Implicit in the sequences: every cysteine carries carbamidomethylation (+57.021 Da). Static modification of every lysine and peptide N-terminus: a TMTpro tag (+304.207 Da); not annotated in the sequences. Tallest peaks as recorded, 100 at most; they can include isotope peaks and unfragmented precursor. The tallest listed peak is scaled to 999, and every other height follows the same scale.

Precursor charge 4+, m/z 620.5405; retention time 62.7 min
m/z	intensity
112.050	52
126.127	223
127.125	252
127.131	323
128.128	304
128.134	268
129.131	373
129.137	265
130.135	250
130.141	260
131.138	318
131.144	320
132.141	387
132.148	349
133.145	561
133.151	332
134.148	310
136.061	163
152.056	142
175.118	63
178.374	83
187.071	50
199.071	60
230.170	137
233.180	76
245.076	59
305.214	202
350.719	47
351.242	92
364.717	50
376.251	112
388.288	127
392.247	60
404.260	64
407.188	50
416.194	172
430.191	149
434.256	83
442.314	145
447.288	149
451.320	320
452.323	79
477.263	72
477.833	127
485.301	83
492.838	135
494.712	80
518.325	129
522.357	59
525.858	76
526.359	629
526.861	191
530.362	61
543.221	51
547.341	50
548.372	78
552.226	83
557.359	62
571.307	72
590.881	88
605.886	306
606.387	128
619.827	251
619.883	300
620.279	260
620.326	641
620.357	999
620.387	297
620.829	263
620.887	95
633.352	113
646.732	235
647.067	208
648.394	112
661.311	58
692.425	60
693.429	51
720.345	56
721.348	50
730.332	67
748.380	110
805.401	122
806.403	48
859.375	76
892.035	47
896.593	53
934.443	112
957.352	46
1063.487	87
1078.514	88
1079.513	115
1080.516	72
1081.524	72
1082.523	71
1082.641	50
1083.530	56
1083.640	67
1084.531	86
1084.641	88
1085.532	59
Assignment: GDS[Phospho]DS[Phospho]EEDEPAKK, probability 99%
Modifications: phosphorylation on S3 and phosphorylation on S5 | Error: -2.3 ppm | Matched intensity: 45% | Backbone bonds with an ion: 7 of 12 | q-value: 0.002 | From protein: Papillary Renal Cell carcinoma (Translocation-associated) (Prcc, Q9EQC8) | Neutral mass: 2478.133 Da | Stretches of unproven order: G1-D2, S3-E7
Marked peaks: 451.320 y1 | 442.314 y2^2 | 477.833 y3^2 | 526.359 y4^2 | 351.242 y4^3 | 590.881 y5^2 | 648.394 y6^2 | 477.263 b2 | 661.311 b4-H3PO4 | 957.352 b6-H3PO4 | 305.214 cleaved tag | 126.127 tag reporter | 127.125 tag reporter | 127.131 tag reporter | 128.128 tag reporter | 128.134 tag reporter | 129.131 tag reporter | 129.137 tag reporter | 130.135 tag reporter | 130.141 tag reporter | 131.138 tag reporter | 131.144 tag reporter | 132.141 tag reporter | 132.148 tag reporter | 133.145 tag reporter | 133.151 tag reporter | 134.148 tag reporter | 452.323 y1 iso1 | 526.861 y4^2 iso1

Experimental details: The sample was sourced from Mus musculus. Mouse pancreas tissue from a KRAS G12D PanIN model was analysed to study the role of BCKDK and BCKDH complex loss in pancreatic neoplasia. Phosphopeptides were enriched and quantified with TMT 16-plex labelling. Recorded for this sample: material: pancreas tissue; extract: phosphopeptide enrichment (Fe-NTA). enzyme=trypsin. Acquired on Orbitrap Fusion Lumos with HCD.